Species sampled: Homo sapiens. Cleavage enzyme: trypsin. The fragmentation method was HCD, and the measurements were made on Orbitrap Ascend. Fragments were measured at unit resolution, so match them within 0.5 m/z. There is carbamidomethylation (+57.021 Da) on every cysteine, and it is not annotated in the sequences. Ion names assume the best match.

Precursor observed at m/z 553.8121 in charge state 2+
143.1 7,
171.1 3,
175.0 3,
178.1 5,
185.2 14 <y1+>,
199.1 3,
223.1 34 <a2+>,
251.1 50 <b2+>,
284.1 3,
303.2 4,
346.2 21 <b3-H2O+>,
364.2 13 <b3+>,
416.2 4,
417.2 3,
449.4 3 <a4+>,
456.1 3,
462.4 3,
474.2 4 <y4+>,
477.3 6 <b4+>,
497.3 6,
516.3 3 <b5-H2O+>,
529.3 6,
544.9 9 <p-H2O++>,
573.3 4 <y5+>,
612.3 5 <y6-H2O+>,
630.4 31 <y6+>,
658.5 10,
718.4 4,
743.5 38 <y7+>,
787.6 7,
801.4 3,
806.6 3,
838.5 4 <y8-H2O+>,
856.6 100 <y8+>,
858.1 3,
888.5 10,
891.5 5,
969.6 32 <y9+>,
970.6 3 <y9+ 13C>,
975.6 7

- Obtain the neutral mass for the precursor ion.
  1105.610 Da, the result of (m/z minus 1.00728) times 2.

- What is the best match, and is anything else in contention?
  {"HLLIGVSSDR[Label:13C(6)15N(4)]": "99%"}

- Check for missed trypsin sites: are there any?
  There are none.

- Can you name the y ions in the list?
  y1, y4, y5, y6, y7, y8 and y9.